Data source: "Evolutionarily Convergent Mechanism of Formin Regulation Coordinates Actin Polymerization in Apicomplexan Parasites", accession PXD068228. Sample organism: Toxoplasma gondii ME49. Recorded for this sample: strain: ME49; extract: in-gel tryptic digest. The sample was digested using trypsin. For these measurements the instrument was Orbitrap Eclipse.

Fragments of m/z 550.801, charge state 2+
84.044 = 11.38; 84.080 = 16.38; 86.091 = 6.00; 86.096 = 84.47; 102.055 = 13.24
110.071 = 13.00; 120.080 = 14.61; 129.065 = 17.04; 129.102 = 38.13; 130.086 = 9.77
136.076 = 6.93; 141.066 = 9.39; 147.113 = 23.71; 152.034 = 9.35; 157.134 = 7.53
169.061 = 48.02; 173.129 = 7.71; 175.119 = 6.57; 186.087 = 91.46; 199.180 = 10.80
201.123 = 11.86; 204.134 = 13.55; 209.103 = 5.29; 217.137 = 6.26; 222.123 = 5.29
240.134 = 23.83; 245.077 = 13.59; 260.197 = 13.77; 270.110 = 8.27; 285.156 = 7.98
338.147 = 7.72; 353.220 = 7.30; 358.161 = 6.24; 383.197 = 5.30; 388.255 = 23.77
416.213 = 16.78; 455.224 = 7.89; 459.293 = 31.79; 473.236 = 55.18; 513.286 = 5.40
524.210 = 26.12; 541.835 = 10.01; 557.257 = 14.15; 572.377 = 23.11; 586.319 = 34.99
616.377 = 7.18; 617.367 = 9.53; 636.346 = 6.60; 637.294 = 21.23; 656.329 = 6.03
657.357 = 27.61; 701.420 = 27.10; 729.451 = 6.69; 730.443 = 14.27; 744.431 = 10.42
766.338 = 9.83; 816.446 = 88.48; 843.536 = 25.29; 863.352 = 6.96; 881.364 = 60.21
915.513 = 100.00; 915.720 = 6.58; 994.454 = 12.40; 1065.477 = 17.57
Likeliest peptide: GQVDEIAGALK
P(correct): 0.99
Modifications: none
Elemental formula: C47H81N13O17
Backbone bonds with an ion: 8 of 10
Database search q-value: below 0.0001
Organism: Toxoplasma gondii
Precursor neutral mass: 1099.587 Da
Order taken from the database: G1-Q2, G8-A9
Explained peaks:
ion	m/z
immonium E-18	84.044
immonium K-17	84.080
immonium L/I	86.096
immonium E	102.055
internal-AG	129.065
y1-18	129.102
y1-17	130.086
y1	147.113
b2-17	169.061
b2	186.087
internal-DE	245.077
y2	260.197
b3	285.156
internal-DEI	358.161
y4	388.255
y5	459.293
y10-18^2	513.286
y6	572.377
y7	701.420
y8	816.446
y9	915.513